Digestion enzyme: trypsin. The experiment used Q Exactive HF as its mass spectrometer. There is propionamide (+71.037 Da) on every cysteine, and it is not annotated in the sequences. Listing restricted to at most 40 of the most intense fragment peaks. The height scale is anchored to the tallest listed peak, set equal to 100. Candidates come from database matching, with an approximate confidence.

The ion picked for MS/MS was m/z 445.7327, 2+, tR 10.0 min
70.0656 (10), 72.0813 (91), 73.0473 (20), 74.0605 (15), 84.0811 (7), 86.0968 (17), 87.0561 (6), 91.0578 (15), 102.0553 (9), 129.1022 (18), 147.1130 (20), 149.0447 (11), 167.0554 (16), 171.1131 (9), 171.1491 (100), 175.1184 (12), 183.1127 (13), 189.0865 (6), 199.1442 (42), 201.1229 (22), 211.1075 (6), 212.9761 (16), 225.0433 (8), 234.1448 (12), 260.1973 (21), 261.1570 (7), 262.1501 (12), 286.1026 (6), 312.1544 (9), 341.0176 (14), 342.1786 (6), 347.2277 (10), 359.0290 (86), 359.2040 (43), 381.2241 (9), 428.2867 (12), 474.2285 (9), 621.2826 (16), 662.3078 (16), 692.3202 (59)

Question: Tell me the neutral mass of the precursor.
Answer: By the relation M = (m/z − 1.00728) × 2, M is 889.451 Da.

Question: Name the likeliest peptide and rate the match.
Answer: VVATEESR
Confidence: 90%
Runners-up: none in contention

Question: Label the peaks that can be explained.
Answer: [(72.0813, "imm(V)"), (74.0605, "imm(T)"), (102.0553, "imm(E)"), (171.1491, "a2"), (175.1184, "y1"), (199.1442, "b2"), (262.1501, "y2"), (621.2826, "y5"), (692.3202, "y6")]

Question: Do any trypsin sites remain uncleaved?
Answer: No, none.

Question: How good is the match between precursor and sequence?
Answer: Error in ppm: +0.4 (calculated m/z 445.7325).

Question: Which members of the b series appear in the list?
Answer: b2.